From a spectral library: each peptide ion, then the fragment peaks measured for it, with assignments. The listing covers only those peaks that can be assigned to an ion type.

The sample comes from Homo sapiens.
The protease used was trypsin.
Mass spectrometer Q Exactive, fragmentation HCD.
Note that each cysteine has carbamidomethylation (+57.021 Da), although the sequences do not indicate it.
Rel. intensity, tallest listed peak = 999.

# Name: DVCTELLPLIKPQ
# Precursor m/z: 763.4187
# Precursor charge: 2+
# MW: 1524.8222
# M/Z | RA | label
133.043 | 364 | imm. C(cam)
147.077 | 88 | y(1)
187.108 | 270 | a(2)
215.103 | 146 | b(2)
244.129 | 672 | y(2)
324.228 | 674 | int(LLP)
344.182 | 108 | int(TEL)
354.214 | 26 | y(3)-H2O
372.225 | 599 | y(3)
373.118 | 123 | int(CTE-H2O)
375.133 | 225 | b(3)
391.129 | 191 | int(CTE)
437.312 | 137 | int(LLPL)
452.324 | 448 | int(PLIK)
458.170 | 104 | b(4)-H2O
485.312 | 105 | y(4)
490.197 | 30 | int(VCTE)
504.213 | 175 | int(CTEL)
587.215 | 202 | b(5)-H2O
605.226 | 117 | b(5)
695.447 | 999 | y(6)
700.300 | 35 | b(6)-H2O
718.306 | 151 | b(6)
808.532 | 207 | y(7)
921.618 | 93 | y(8)
1151.716 | 78 | y(10)
END
How sure: confident

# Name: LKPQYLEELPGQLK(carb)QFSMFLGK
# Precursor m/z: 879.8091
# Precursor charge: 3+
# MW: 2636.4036
# M/Z | RA | label
186.124 | 128 | y(2)-H2O
187.108 | 95 | y(2)-NH3
204.135 | 836 | y(2)
215.140 | 94 | int(LE-CO)
226.119 | 435 | int(PQ)
242.187 | 208 | b(2)
243.137 | 153 | int(LE)
283.140 | 872 | int(PGQ)
285.192 | 56 | int(LK(carb))
317.219 | 512 | y(3)
366.147 | 130 | int(FSM)
372.176 | 136 | int(LEE)
389.182 | 444 | int(PQY)
396.224 | 308 | int(LPGQ)
413.252 | 102 | int(QLK(carb))
464.288 | 413 | y(4)
502.267 | 283 | int(PQYL)
595.331 | 201 | y(5)
631.308 | 372 | int(PQYLE)
682.360 | 472 | y(6)
753.894 | 231 | y(13)-NH3++
760.352 | 639 | int(PQYLEE)
829.429 | 828 | y(7)
872.494 | 170 | b(7)
939.477 | 167 | y(8)-H2O
940.465 | 415 | y(8)-NH3
957.488 | 735 | y(8)
983.530 | 57 | b(8)-H2O
1001.533 | 558 | b(8)
1096.599 | 50 | b(9)-H2O
1097.580 | 145 | b(9)-NH3
1111.564 | 328 | y(9)-NH3
1114.618 | 999 | b(9)
1128.586 | 266 | y(9)
1241.670 | 177 | y(10)
1352.714 | 55 | y(11)-NH3
1396.752 | 191 | b(12)
1409.725 | 114 | y(12)-NH3
1426.755 | 49 | y(12)
1506.772 | 159 | y(13)-NH3
1509.832 | 99 | b(13)
END
How sure: fairly confident

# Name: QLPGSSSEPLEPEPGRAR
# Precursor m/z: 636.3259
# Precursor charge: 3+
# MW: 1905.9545
# M/Z | RA | label
155.082 | 82 | int(PG)
175.119 | 66 | y(1)
183.150 | 12 | int(LP-CO)
211.145 | 13 | int(LP)
214.156 | 336 | a(2)
224.103 | 15 | int(PGS-H2O)
224.139 | 75 | b(2)-H2O
227.104 | 14 | int(EP)
242.114 | 35 | int(PGS)
242.150 | 68 | b(2)
278.670 | 53 | y(5)++
339.203 | 12 | b(3)
340.185 | 28 | int(EPL)
378.214 | 11 | b(4)-H2O
391.717 | 147 | y(7)++
456.239 | 13 | y(8)++
539.303 | 12 | y(5)-NH3
545.222 | 53 | int(PGSSSE)
552.792 | 13 | y(10)-NH3++
555.945 | 143 | y(16)+++
561.308 | 248 | y(10)++
566.281 | 12 | int(PLEPE)
625.830 | 36 | y(11)++
669.349 | 49 | y(12)++
669.851 | 53 | y(12)++ iso1
712.862 | 58 | y(13)++
747.867 | 13 | y(14)-NH3++
756.381 | 112 | y(14)++
765.402 | 67 | y(7)-NH3
775.884 | 15 | y(15)-H2O++
782.430 | 130 | y(7)
784.888 | 282 | y(15)++
824.410 | 71 | y(16)-H2O++
833.416 | 999 | y(16)++
894.440 | 16 | y(8)-NH3
1007.529 | 13 | y(9)-NH3
1104.578 | 37 | y(10)-NH3
1121.602 | 52 | y(10)
END
How sure: confident